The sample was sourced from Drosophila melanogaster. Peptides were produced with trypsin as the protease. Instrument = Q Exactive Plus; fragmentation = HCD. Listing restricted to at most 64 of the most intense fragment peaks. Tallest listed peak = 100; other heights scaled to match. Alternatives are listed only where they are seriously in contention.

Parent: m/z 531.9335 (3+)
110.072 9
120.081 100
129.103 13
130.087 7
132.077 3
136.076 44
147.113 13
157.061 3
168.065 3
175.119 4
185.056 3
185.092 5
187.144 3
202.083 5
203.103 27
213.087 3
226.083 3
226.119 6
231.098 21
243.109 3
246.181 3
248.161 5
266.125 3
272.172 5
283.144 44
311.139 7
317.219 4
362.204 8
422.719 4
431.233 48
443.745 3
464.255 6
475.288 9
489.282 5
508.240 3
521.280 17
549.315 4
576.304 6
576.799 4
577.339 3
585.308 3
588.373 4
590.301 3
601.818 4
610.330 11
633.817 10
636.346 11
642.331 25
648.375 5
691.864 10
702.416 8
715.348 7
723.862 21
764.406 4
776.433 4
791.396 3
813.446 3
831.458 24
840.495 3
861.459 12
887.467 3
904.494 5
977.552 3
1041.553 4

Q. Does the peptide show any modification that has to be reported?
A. Yes, it bears oxidation on M10.

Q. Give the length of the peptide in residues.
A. It contains 13 residues.

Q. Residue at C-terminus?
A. Lysine (K).

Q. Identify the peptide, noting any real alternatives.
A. FYNQHQQAIM[Oxidation]AVK - 0.99

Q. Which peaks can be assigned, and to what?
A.
- imm. H, 110.072
- imm. F, 120.081
- y1-H2O, 129.103
- y1-NH3, 130.087
- imm. Y, 136.076
- y1, 147.113
- int(NQ), 243.109
- y2, 246.181
- int(QH), 266.125
- a2, 283.144
- b2, 311.139
- y3, 317.219
- int(IM[Oxidation]AV), 431.233
- y4, 464.255
- y9-CH4SO²⁺, 489.282
- y9²⁺, 521.280
- y10-NH3²⁺, 576.799
- y5, 577.339
- y10²⁺, 585.308
- y11-CH4SO²⁺, 610.330
- y11-NH3²⁺, 633.817
- y11²⁺, 642.331
- y6, 648.375
- y12-CH4SO²⁺, 691.864
- y12²⁺, 723.862
- y7, 776.433
- y8-CH4SO, 840.495
- y8-NH3, 887.467
- y8, 904.494
- y9-CH4SO, 977.552
- y9, 1041.553
Probable co-eluting peptide: SNPQSGGIFR (2+, m/z 531.77): y1 175.119, b2 202.083, y5 549.315, y6 636.346, y7 764.406, y8 861.459